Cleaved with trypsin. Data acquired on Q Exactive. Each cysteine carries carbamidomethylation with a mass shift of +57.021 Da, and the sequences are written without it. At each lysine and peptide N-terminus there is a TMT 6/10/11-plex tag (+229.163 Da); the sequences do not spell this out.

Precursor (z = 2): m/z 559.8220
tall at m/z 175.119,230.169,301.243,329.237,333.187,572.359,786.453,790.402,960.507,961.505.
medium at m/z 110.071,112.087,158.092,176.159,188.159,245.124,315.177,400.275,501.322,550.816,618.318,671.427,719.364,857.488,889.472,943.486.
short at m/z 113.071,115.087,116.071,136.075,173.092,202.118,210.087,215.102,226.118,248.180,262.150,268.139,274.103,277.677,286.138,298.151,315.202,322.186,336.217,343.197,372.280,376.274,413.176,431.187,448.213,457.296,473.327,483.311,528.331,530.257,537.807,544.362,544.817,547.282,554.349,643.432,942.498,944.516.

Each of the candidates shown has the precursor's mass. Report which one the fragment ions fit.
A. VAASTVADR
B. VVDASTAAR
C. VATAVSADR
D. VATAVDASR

Best fit: D
Number of matched b and y ions: 6 for A, 4 for B, 12 for C and 16 for D.

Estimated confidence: firm
Fragment ions: 112.087: immonium R-NH3 | 158.092: y1-NH3 | 173.092: int. AT | 175.119: y1 | 215.102: int. VD | 230.169: cleaved tag | 245.124: y2-NH3 | 262.150: y2 | 274.103: int. DAS | 286.138: int. AVD | 301.243: a1 | 315.177: y3-H2O | 329.237: b1 | 333.187: y3 | 343.197: int. ATAV | 372.280: a2 | 400.275: b2 | 431.187: y4-NH3 | 448.213: y4 | 473.327: a3 | 483.311: b3-H2O | 501.322: b3 | 530.257: y5-NH3 | 544.362: a4 | 547.282: y5 | 550.816: parent-H2O²⁺ | 554.349: b4-H2O | 572.359: b4 | 618.318: y6 | 643.432: a5 | 671.427: b5 | 719.364: y7 | 786.453: b6 | 790.402: y8 | 857.488: b7 | 944.516: b8